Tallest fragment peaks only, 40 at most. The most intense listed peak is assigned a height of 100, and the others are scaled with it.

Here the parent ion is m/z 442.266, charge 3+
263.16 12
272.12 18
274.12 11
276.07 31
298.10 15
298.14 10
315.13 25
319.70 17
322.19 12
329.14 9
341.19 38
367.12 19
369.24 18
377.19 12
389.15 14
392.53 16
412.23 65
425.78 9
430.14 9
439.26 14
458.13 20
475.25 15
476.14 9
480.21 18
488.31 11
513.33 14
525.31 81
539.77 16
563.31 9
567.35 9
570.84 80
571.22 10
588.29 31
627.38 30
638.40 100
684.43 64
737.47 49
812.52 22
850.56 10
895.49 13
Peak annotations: 329.14 int(DNV), 439.26 int(PVLE), 488.31 y4, 570.84 y10(2+), 627.38 y11(2+), 684.43 y6, 812.52 y7
Matches:
  ALDNVKPVLEVK [99%]
Chemical formula: C60H105N15O18
Calculated monoisotopic mass: 1323.7762 Da
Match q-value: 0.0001
Measured neutral mass: 1323.776 Da
Apparently also in the isolation window: EADC(+57.02)IVLIAHGK, charge 3, m/z 442.57; its peaks: 341.19 y3, 412.23 y4, 476.14 b4, 525.31 y5, 638.40 y6, 737.47 y7, 850.56 y8

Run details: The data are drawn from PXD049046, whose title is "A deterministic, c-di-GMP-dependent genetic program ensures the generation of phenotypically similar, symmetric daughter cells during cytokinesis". The sample was sourced from Myxococcus xanthus. Experimental condition: material: cells; treatment: biotin 100 µM and cephalexin 35 µg/ml; time: 4 h; medium: 1% CTT liquid medium; extract: streptavidin enrichment of biotinylated proteins, on-bead tryptic digest. The protease here was trypsin. Instrument = Orbitrap Exploris 480; fragmentation = HCD.